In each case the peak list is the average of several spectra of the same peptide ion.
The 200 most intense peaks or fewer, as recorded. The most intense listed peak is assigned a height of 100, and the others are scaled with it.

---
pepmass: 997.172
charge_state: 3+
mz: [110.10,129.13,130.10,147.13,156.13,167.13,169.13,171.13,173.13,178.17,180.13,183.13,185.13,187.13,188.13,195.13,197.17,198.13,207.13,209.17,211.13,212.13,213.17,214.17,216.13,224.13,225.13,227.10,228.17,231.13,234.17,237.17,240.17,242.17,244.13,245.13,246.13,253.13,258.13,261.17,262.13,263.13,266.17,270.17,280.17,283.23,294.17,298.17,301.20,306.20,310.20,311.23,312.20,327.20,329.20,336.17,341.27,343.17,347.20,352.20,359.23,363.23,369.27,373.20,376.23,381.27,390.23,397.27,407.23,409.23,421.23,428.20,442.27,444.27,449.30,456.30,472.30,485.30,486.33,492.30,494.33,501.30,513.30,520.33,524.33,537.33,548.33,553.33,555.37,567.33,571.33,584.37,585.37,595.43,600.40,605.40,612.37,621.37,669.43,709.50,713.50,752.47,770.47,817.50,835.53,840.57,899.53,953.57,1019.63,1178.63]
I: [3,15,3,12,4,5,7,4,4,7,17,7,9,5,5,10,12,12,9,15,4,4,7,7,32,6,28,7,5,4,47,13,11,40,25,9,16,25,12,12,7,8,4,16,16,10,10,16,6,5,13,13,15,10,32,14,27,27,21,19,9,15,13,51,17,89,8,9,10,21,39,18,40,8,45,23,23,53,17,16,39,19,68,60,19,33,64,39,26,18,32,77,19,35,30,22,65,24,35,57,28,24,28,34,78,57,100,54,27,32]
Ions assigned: y_1+ +K (147.13); y_2+ +S (234.17); y_3+ +F (381.27); y_4+ +I (494.33); y_5+ +T (595.43); y_6+ +N (709.50); y_7+ +M (840.57); y_8+ +L (953.57); b_2+ +LM(ox) (261.17); b_3+ +D (376.23); b_4+ +H (513.30); b_5+ +V (612.37); b_6+ +G (669.43); b_7+ +T (770.47); b_8+ +E (899.53); y_1-H2O+ (129.13); y_3-H2O+ (363.23); b_7-H2O+ (752.47); b_11-H2O+ (1178.63); b_13+++ or a_4+ (485.30); imm(H) (110.10)
First choice: LM(ox)DHVGTEPSIKEDQVIQLMNTIFSK
Conf.: 0.99
Mods: oxidation on M2; Molecular formula: C130H213N33O43S2; Monoisotopic mass: 2988.4936 Da; Matched intensity: 34%; Protein: Dolichyl-diphosphooligosaccharide--protein glycosyltransferase subunit 2 (Rpn2, P25235); Position in protein: 218-243

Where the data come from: The sample under study is from Rattus norvegicus. Fragmentation technique: CID. MS2 resolution: low (0.5 m/z tolerance).